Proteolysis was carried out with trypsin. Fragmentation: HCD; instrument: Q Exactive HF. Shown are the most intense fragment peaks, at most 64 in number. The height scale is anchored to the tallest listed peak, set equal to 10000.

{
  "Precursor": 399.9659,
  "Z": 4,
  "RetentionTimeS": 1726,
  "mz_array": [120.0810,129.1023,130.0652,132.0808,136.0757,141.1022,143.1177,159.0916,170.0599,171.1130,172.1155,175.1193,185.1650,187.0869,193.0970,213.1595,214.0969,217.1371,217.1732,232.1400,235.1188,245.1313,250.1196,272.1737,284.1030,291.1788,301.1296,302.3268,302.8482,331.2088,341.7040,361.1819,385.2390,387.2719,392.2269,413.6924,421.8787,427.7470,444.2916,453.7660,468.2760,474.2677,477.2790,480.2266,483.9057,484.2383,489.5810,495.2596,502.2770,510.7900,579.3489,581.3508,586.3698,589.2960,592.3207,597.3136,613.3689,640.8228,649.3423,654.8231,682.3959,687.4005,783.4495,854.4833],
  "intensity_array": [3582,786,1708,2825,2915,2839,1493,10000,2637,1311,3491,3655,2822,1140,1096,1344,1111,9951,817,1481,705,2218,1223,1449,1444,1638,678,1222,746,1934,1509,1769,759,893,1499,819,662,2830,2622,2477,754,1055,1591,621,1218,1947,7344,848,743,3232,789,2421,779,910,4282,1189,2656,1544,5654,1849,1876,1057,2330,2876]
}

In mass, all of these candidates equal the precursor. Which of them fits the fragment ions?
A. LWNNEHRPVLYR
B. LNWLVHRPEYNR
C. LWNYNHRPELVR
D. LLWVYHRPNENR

Answer: C
A count of matched b and y ions gives 4 for A, 3 for B, 11 for C and 2 for D.

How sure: 99%
Labelled peaks: 136.0757 [imm Y], 159.0916 [imm W], 175.1193 [y1], 272.1737 [a2], 302.8482 [y7+++], 361.1819 [b8+++], 385.2390 [y6++], 387.2719 [y3], 453.7660 [y7++], 495.2596 [y11+++], 502.2770 [y8-NH3++], 510.7900 [y8++], 592.3207 [y9++], 613.3689 [y5], 640.8228 [y10-NH3++], 649.3423 [y10++]
Probably mixed in: MLVATTHLGVR [z=3] - 245.1313 [b2], 331.2088 [y3], 444.2916 [y4], 581.3508 [y5], 682.3959 [y6], 783.4495 [y7], 854.4833 [y8]